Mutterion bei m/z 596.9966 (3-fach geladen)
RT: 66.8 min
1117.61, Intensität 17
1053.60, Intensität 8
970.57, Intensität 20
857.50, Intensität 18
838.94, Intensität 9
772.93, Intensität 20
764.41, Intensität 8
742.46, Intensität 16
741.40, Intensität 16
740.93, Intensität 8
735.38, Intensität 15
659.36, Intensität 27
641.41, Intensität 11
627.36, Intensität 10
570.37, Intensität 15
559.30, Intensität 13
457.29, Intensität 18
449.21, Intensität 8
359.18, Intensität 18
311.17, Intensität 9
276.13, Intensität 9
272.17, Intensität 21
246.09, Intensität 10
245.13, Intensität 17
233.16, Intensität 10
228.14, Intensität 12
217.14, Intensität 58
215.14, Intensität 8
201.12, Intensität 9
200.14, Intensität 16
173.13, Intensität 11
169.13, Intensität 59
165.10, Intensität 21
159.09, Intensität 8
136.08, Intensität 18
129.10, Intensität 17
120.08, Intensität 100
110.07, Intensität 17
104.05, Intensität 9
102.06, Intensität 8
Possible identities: {"IMNLTVM(+15.99)LDTALGKPR": "high"}
Formula: C77H137N21O23S2
Calculated mass: 1787.9638 Da
Precursor error: +2.3 ppm
Backbone bonds with an ion: 11 of 15
Taxon: Homo sapiens
Order taken from the database: I1-M2, T5-V6, G13-K14, P15-R16
Peaks accounted for: 104.05 imm M, 173.13 int. TV-CO, 200.14 int. NL-CO, 201.12 int. TV, 215.14 int. LT, 217.14 a2, 228.14 int. NL, 245.13 b2, 246.09 int. MN, 272.17 y2, 359.18 b3, 457.29 y4, 559.30 y10++, 570.37 y5, 627.36 y12-CH4SO++, 641.41 y6, 659.36 y12++, 740.93 y14-CH4SO++, 742.46 y7, 764.41 y14-NH3++, 772.93 y14++, 857.50 y8, 970.57 y9, 1117.61 y10

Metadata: Sample origin: Homo sapiens. Recorded for this sample: extract: diGly (K-epsilon-GG) ubiquitin remnant enrichment; method: triplex SILAC (light/medium/heavy), basic reversed-phase fractionation, Q Exactive; silac mix: light DMSO, medium lenalidomide 1 uM, heavy lenalidomide 10 uM; fraction: 6. Proteins were digested with trypsin. Fragmentation type: HCD.